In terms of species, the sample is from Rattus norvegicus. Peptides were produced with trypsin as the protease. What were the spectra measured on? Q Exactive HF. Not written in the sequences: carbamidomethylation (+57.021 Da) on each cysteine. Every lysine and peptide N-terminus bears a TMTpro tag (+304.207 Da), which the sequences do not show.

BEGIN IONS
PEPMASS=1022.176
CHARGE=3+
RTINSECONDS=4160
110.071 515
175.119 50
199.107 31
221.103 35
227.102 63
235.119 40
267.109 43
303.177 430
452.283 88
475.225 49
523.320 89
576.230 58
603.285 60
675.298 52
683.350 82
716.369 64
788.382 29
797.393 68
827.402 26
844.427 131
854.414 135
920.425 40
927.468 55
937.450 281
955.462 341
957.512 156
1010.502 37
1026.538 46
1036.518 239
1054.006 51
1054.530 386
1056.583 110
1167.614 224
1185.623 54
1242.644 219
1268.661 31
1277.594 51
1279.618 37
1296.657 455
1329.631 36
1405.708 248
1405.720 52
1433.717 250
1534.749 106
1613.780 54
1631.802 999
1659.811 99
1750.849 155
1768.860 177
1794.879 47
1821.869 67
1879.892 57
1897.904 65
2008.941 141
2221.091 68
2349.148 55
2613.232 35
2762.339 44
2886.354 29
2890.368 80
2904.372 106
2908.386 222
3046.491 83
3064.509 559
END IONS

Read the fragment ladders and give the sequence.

From precursor m/z 1022.176 and charge 3+, the neutral mass comes to 3063.506 Da.

The y series is read from the C-terminus and starts from water plus a proton (19.018):
y1 175.119: +156.101 = R
y2 303.177: +128.058 = Q
y4 475.225: +172.048 = a gap that fits D + G (order open)
y5 603.285: +128.060 = Q
y6 716.369: +113.084 = L/I
y7 844.427: +128.058 = Q
y8 957.512: +113.085 = L/I
y9 1056.583: +99.071 = V
y10 1185.623: +129.040 = E
y11 1242.644: +57.021 = G
y12 1405.708: +163.064 = Y
y13 1534.749: +129.041 = E
y14 1631.802: +97.053 = P
y15 1768.860: +137.058 = H
y16 1897.904: +129.044 = E
y? 2613.232: +715.328 = a stretch of undetermined residues
Beyond the last y ion, up to the whole peptide (MH+): 451.28 = F with the terminal +304.21

Stepping through the b ions from the N-terminus, beginning from a proton (1.007):
b1 452.283: +451.276 = F with the terminal +304.21
b2 523.320: +71.037 = A
b3 683.350: +160.030 = C(+57.02)
b4 797.393: +114.043 = N
b5 854.414: +57.021 = G
b6 955.462: +101.048 = T
b7 1054.530: +99.068 = V
b8 1167.614: +113.084 = L/I
b9 1296.657: +129.043 = E
b10 1433.717: +137.060 = H
b12 1659.811: +226.094 = a gap that fits E + P (order open)
b14 1879.892: +220.081 = a gap that fits G + Y (order open)
b15 2008.941: +129.049 = E
b17 2221.091: +212.150 = a gap that fits L/I + V (order open)
b18 2349.148: +128.057 = Q
b? 2762.339: +413.191 = a stretch of undetermined residues
End of the b ladder to MH+ - H2O: 284.16 = a gap that fits Q + R (order open)

Reading, N- to C-terminus: FACNGTVLEHPEYGEVLQLQ(172.048 Da)QR (unresolved stretches are given as masses). L is written for L/I.

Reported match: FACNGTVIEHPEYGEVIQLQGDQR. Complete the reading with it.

172.048 = GD (calculated 172.048)
Total: 3063.504 Da calculated, 3063.506 Da from the precursor.

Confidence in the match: 99%
Fragment ions: 175.119 [y1], 303.177 [y2], 475.225 [y4], 603.285 [y5], 716.369 [y6], 844.427 [y7], 957.512 [y8], 1056.583 [y9], 1185.623 [y10], 1242.644 [y11], 1405.708 [y12], 1534.749 [y13], 1631.802 [y14], 1768.860 [y15], 1897.904 [y16], 2613.232 [y23], 452.283 [b1], 523.320 [b2], 683.350 [b3], 797.393 [b4], 854.414 [b5], 955.462 [b6], 1054.530 [b7], 1167.614 [b8], 1296.657 [b9], 1433.717 [b10], 1659.811 [b12], 1879.892 [b14], 2008.941 [b15], 2221.091 [b17], 2349.148 [b18], 2762.339 [b22], 827.402 [y7-17], 1613.780 [y14-18], 1750.849 [y15-18], 937.450 [b6-18], 1036.518 [b7-18], 927.468 [a6], 1026.538 [a7], 1268.661 [a9], 1405.720 [a10], 3064.509 [parent], 199.107 [internal-PE-28], 227.102 [internal-PE], 235.119 [internal-HP], 267.109 [internal-EH], 576.230 [internal-PEYGE], 675.298 [internal-PEYGEV], 110.071 [imm(H)]